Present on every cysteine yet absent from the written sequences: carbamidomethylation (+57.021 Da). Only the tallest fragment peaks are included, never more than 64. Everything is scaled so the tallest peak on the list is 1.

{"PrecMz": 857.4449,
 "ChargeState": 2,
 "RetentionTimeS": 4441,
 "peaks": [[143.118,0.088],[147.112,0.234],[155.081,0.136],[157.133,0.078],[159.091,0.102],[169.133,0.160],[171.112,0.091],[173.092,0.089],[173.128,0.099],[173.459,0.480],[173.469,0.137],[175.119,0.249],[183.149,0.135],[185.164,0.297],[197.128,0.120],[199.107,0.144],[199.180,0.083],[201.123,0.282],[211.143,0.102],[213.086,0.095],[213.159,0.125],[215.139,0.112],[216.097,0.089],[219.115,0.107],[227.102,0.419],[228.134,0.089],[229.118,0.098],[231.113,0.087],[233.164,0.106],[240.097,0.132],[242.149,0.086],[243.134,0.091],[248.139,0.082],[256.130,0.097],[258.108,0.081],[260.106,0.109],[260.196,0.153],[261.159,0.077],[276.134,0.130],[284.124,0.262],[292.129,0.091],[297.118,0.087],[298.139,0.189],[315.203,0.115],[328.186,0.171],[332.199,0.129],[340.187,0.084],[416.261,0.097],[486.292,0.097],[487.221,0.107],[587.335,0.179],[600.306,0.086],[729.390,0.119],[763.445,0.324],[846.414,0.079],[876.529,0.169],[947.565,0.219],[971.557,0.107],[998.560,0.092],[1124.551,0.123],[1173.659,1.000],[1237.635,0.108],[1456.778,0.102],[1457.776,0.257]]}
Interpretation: EQGPEPEAISFLGALR
Certainty: good
Lower-ranked matches: n/a
Mods: none | Formula: C76H120N20O25 | Monoisotopic mass: 1712.8733 Da | Error: +1.1 ppm | Share of listed intensity explained: 32% | Stretches of unproven order: E1-Q2, G3-E5, P6-E7, S10-L12, G13-L15
Matched peaks:
* 175.119 = y1
* 240.097 = b2-H2O
* 242.149 = int. LGA
* 258.108 = b2
* 284.124 = int. GPE
* 297.118 = b3-H2O
* 298.139 = int. PEA
* 416.261 = y4
* 587.335 = y11 2+
* 763.445 = y7
* 876.529 = y8
* 947.565 = y9
* 1173.659 = y11
* 1456.778 = y14

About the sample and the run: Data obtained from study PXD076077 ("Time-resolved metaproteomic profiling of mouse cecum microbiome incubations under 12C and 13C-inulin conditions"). Enzyme: trypsin. Spectra from Orbitrap Fusion, fragmentation method HCD.